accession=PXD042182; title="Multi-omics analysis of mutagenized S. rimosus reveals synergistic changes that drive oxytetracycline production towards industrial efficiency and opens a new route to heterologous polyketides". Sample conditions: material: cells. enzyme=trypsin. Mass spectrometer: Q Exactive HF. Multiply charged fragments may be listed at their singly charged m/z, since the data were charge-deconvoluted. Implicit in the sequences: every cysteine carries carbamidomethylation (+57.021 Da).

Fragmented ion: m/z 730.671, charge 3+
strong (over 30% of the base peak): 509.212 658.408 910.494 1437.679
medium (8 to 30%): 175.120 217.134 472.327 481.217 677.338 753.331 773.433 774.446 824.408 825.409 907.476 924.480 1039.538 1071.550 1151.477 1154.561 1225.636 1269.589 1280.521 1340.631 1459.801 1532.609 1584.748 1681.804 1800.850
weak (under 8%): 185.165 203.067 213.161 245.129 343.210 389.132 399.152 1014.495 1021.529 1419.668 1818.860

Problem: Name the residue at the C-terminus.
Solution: Residue: arginine (R).

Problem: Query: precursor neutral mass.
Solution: Take the m/z, subtract 1.00728, multiply what remains by 3, and you get 2188.991 Da.

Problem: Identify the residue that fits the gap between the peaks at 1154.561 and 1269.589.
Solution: A residue mass of 115.027, that of aspartate (D), matches the observed gap of 115.028.

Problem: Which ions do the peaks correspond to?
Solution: [(175.120, "y1"), (217.134, "int PF-28"), (245.129, "int PF"), (399.152, "int PADD"), (472.327, "y4"), (481.217, "a6"), (509.212, "b6"), (658.408, "y5"), (753.331, "b8"), (773.433, "y6"), (910.494, "y7"), (1021.529, "y8-18"), (1039.538, "y8"), (1151.477, "b12"), (1154.561, "y9"), (1269.589, "y10"), (1280.521, "b13"), (1340.631, "y11"), (1419.668, "y12-18"), (1437.679, "y12"), (1532.609, "b15"), (1584.748, "y13"), (1681.804, "y14"), (1800.850, "y15-18"), (1818.860, "y15")]

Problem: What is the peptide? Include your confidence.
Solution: GADGAHPFPADDEHDWALIR
Match probability: 99%

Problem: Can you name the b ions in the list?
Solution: b6, b8, b12, b13 and b15.

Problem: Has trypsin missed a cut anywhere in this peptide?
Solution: None.

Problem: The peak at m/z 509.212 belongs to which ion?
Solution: The signal at m/z 509.212 is annotated b6: the first 6 residues (GADGAH), charge 1+.